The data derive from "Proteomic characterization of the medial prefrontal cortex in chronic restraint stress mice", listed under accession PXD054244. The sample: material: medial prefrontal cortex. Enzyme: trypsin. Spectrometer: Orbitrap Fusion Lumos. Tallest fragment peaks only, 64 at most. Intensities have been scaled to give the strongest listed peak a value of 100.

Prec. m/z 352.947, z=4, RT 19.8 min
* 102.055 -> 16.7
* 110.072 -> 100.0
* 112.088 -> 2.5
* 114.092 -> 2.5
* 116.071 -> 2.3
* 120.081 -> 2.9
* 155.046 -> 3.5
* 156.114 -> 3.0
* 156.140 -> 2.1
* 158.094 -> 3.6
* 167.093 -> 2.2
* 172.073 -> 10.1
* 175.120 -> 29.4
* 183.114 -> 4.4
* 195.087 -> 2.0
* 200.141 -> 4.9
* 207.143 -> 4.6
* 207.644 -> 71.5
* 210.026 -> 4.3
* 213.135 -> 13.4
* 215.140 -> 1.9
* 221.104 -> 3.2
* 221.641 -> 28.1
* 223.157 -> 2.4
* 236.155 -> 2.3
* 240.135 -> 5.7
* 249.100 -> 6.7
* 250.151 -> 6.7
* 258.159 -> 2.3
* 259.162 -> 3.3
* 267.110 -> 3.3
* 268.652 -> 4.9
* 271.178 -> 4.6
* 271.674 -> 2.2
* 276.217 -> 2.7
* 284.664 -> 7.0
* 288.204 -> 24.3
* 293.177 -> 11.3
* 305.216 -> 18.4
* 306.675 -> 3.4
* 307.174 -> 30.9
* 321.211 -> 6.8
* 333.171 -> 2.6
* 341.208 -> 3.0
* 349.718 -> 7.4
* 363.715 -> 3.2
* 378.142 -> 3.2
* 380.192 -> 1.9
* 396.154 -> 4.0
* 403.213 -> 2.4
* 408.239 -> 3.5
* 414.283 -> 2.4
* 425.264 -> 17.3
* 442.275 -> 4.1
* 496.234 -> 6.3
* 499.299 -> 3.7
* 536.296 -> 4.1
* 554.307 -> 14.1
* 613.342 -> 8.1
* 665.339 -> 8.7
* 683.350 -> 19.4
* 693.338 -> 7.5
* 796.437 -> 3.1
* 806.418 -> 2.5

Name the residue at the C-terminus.
Arginine, i.e. R.

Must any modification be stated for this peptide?
Yep: a TMTpro tag on the N-terminus.

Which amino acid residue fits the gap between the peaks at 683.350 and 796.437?
A gap of 113.087 fits leucine or isoleucine (L/I), residue mass 113.084.

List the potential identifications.
[+304.2071]-HGNIEEHLR
Certainty: confident, 99%
Alternative assignments: nothing close

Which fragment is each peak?
* 102.055 = E immonium
* 110.072 = H immonium
* 112.088 = R-NH3 immonium
* 158.094 = y1-NH3
* 172.073 = int. GN
* 175.120 = y1
* 213.135 = y3^2
* 221.641 = b1^2
* 249.100 = int. EH-H2O
* 250.151 = b2^2
* 267.110 = int. EH
* 268.652 = y4-H2O^2
* 271.178 = y2-NH3
* 288.204 = y2
* 305.216 = whole tag
* 307.174 = b3^2
* 333.171 = y5-H2O^2
* 363.715 = b4^2
* 378.142 = int. EEH-H2O
* 380.192 = int. EHL
* 396.154 = int. EEH
* 408.239 = y3-NH3
* 414.283 = a1
* 425.264 = y3
* 442.275 = b1
* 499.299 = b2
* 536.296 = y4-H2O
* 554.307 = y4
* 613.342 = b3
* 665.339 = y5-H2O
* 683.350 = y5
* 796.437 = y6